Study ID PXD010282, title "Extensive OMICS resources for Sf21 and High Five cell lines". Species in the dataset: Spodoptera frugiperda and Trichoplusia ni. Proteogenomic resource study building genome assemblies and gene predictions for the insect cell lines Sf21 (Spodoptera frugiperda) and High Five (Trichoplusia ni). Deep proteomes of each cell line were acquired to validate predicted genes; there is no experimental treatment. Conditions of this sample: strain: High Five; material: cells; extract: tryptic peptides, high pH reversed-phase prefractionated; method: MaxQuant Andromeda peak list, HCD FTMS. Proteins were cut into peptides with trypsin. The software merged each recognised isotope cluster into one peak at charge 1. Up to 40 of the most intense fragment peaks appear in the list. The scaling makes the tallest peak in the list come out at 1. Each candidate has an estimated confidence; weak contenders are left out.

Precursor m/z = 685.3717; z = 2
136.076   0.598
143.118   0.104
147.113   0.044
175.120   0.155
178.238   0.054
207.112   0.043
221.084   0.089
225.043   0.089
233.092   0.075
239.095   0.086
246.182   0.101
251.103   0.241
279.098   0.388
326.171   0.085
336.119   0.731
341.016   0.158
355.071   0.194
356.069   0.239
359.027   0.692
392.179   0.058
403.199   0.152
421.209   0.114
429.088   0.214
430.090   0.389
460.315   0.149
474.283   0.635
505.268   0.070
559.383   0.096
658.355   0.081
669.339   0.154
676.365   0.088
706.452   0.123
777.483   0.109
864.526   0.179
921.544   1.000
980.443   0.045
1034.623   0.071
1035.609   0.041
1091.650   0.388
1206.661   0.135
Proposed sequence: YDGLGSAFVTIVK (99%)
Molecular formula: C64H100N14O19 | Monoisotopic mass: 1368.7289 Da | Matched intensity: 53% | Cleavages seen: 11 of 12 | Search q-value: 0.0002 | Order not shown by the fragments: T10-I11
Peak labels: 136.076 (immonium Y); 147.113 (y1+); 246.182 (y2+); 251.103 (a2+); 279.098 (b2+); 336.119 (b3+); 460.315 (y4+); 559.383 (y5+); 676.365 (p-H2O++); 706.452 (y6+); 777.483 (y7+); 864.526 (y8+); 921.544 (y9+); 1034.623 (y10+); 1091.650 (y11+); 1206.661 (y12+)